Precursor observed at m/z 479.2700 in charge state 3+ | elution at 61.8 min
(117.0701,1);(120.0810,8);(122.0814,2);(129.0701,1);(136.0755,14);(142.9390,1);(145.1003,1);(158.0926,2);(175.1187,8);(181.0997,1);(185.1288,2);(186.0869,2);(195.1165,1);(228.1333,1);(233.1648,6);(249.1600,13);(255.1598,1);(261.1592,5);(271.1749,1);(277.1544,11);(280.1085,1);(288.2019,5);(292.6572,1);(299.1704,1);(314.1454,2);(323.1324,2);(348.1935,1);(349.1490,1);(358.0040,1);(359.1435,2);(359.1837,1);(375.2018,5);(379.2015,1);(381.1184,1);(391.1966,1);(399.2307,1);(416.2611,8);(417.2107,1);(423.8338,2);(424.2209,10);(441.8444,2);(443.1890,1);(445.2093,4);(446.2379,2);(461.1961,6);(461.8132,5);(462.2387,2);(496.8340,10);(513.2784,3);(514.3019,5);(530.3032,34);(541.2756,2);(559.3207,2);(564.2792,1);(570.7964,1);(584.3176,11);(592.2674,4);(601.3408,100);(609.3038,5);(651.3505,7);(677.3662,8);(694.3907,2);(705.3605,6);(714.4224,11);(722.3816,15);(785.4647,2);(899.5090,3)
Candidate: YLFLNAIANQLR
How sure: 90%
Modifications: none
Chemical formula: C67H106N18O17
Calculated mass: 1434.7983 Da
Bonds covered: 10 of 11
Protein match: CCR4-NOT transcription complex subunit 1 (CNOT1, A5YKK6)
Protein positions: 2264-2275
Order taken from the database: Y1-L2
Ion assignments: 120.08 = imm. F | 136.08 = imm. Y | 158.09 = y1-NH3 | 175.12 = y1 | 185.13 = int AI | 186.09 = int NA | 228.13 = int LN | 233.16 = int LF-CO | 249.16 = a2 | 261.16 = int LF | 271.17 = y2-NH3 | 277.15 = b2 | 288.20 = y2 | 292.66 = y5-NH3²⁺ | 299.17 = int LNA | 314.15 = int ANQ | 375.20 = int FLN | 399.23 = y3-NH3 | 416.26 = y3 | 424.22 = b3 | 446.24 = int FLNA | 513.28 = y4-NH3 | 530.30 = y4 | 584.32 = y5-NH3 | 601.34 = y5 | 651.35 = b5 | 694.39 = a6 | 705.36 = b6-NH3 | 714.42 = y6 | 722.38 = b6 | 785.46 = y7 | 899.51 = y8

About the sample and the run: The sample material stems from Homo sapiens. Digestion was done with trypsin. Fragmentation mode: HCD.